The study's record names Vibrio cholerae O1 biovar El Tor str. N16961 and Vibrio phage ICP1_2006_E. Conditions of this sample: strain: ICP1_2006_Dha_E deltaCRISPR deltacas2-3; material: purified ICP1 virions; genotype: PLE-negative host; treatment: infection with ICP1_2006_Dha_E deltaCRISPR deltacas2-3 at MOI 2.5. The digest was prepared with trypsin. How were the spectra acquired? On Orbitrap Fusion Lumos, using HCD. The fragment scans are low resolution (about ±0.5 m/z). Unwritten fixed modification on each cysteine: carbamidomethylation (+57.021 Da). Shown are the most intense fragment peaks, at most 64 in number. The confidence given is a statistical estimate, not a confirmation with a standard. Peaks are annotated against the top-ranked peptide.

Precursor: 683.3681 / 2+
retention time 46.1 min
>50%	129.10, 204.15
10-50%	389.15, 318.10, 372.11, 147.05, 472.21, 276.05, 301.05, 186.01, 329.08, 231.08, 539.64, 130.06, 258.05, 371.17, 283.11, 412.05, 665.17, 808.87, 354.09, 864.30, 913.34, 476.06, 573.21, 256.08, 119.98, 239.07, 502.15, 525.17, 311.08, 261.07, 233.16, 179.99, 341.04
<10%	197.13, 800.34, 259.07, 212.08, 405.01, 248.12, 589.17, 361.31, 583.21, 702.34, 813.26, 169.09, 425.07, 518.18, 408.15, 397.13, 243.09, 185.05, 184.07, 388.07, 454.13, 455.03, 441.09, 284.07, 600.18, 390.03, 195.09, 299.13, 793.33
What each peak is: 147.05 y1, 204.15 y2, 318.10 y3, 502.15 y5, 573.21 y6, 702.34 y7, 276.05 b2, 793.33 b6, 397.13 b6 2+, 864.30 b7, 129.10 y1-H2O, 186.01 y2-H2O, 301.05 y3-NH3, 813.26 y8-NH3, 258.05 b2-H2O, 371.17 b3-H2O, 518.18 b4-H2O, 248.12 a2, 372.11 b3-NH3 or y4-NH3, 389.15 y4 or b3, 119.98 immonium F
Rank 1: KFLM(+15.99)QEAIANGK, probability 99%
Modified residues: oxidation on M4 | Calculated mass: 1364.7122 Da | Precursor mass error: +6.9 ppm | Intensity explained: 50% | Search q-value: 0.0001 | Source protein: Uncharacterized protein ORF127 (ORF127, F1D1F0) | Position in protein: 81-92 | Observed mass: 1364.722 Da